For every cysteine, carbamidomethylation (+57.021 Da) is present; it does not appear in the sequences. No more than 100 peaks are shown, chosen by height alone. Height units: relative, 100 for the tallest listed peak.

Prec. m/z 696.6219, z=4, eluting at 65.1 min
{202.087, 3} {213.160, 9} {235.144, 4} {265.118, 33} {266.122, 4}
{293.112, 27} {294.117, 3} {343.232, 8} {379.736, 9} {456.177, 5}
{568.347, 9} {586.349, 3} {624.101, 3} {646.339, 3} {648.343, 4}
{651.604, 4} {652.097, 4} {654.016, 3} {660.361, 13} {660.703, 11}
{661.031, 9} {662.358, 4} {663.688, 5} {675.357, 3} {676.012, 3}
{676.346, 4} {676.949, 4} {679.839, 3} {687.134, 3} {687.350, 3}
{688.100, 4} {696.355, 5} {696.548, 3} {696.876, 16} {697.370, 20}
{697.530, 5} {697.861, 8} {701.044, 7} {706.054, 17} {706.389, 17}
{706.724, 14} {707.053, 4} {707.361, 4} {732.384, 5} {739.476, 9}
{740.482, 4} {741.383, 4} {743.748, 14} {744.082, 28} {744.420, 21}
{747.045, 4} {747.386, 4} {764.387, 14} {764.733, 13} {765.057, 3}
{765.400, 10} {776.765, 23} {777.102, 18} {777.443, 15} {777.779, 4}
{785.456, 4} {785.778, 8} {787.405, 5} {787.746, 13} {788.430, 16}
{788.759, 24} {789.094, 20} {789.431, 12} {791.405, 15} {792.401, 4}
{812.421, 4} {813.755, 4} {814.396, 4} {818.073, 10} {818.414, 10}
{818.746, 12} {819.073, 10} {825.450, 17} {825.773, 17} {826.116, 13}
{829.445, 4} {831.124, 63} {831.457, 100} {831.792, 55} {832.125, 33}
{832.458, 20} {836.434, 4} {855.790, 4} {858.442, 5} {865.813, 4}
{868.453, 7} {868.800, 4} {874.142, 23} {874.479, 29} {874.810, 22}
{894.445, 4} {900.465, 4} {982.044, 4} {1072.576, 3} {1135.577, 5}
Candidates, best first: {"YEYVLHPRTTGFTFVVDRLREGK": 0.90}
Modifications: none; Calculated mass: 2782.4555 Da; Error: +1.1 ppm; Matched intensity: 53%; Cleavages seen: 7 of 22; Observed mass: 2782.458 Da
Assigned peaks: 379.74 is y6^2+, 660.36 is y17^3+, 706.05 is y18^3+, 743.75 is y19^3+, 776.77 is y20^3+, 831.12 is y21^3+, 874.14 is y22^3+, 293.11 is b2, 456.18 is b3, 676.01 is b17^3+, 265.12 is a2, 266.12 is a2 isotope, 294.12 is b2 isotope, 676.35 is b17^3+ isotope, 706.39 is y18^3+ isotope, 706.72 is y18^3+ 2nd isotope, 707.05 is y18^3+ 3rd isotope, 744.08 is y19^3+ isotope, 744.42 is y19^3+ 2nd isotope, 777.10 is y20^3+ isotope, 777.44 is y20^3+ 2nd isotope, 777.78 is y20^3+ 3rd isotope, 831.46 is y21^3+ isotope, 831.79 is y21^3+ 2nd isotope, 832.13 is y21^3+ 3rd isotope, 874.48 is y22^3+ isotope, 874.81 is y22^3+ 2nd isotope

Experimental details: The sample was prepared from Homo sapiens. Experimental condition: strain: U2OS; treatment: hydroxyurea; time: 2 h; extract: His10-SUMO-2 conjugate purification (denaturing). enzyme=trypsin. Note that fragmentation was by HCD.